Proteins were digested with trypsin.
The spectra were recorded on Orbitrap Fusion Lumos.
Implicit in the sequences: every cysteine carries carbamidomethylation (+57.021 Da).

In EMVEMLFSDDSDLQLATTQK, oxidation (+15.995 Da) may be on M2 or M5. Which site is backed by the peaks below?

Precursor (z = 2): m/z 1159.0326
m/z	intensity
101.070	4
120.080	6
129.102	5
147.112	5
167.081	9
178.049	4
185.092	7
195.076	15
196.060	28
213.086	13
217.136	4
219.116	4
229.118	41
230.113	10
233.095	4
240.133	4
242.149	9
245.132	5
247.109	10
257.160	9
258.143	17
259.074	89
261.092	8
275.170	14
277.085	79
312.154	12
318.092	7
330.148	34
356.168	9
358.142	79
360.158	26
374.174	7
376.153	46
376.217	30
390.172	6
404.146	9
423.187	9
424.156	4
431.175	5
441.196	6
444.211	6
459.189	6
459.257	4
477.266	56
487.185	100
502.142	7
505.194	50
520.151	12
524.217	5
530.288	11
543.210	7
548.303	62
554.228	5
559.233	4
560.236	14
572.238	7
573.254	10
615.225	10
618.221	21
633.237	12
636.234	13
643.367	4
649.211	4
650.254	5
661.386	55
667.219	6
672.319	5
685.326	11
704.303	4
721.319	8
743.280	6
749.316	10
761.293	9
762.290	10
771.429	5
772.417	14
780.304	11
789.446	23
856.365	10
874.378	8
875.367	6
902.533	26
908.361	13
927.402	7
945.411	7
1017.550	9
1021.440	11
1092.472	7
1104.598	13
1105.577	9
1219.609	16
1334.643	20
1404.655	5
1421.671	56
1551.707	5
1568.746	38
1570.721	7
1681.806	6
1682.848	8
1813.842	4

M2 fits b2 at 277.085, b3 at 376.153 and b4 at 505.194; the alternative, M5, fails to. Modified at M2: EM[Oxidation]VEMLFSDDSDLQLATTQK.

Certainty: 99%
Explained peaks: 101.070 is Q immonium; 120.080 is F immonium; 129.102 is y1-H2O; 147.112 is y1; 213.086 is b2-CH4SO; 217.136 is internal ML-CO; 219.116 is internal M[Oxidation]V-CO; 229.118 is internal VE; 230.113 is internal TQ; 233.095 is internal EM-CO; 242.149 is internal LQ; 245.132 is internal ML; 247.109 is internal M[Oxidation]V; 257.160 is y2-H2O; 258.143 is y2-NH3; 259.074 is b2-H2O; 261.092 is internal EM; 275.170 is y2; 277.085 is b2; 312.154 is b3-CH4SO; 318.092 is internal SDD; 358.142 is b3-H2O; 360.158 is internal VEM; 374.174 is internal EML; 376.153 is b3; 376.217 is y3; 431.175 is internal DSDL; 441.196 is b4-CH4SO; 444.211 is internal SDLQ; 459.257 is y4-H2O; 477.266 is y4; 487.185 is b4-H2O; 505.194 is b4; 530.288 is y5-H2O; 548.303 is y5; 572.238 is b5-CH4SO; 618.221 is b5-H2O; 636.234 is b5; 643.367 is y6-H2O; 661.386 is y6; 721.319 is a6; 749.316 is b6; 771.429 is y7-H2O; 772.417 is y7-NH3; 789.446 is y7; 902.533 is y8; 1017.550 is y9; 1104.598 is y10; 1219.609 is y11; 1334.643 is y12; 1404.655 is y13-NH3; 1421.671 is y13; 1551.707 is y14-NH3; 1568.746 is y14; 1681.806 is y15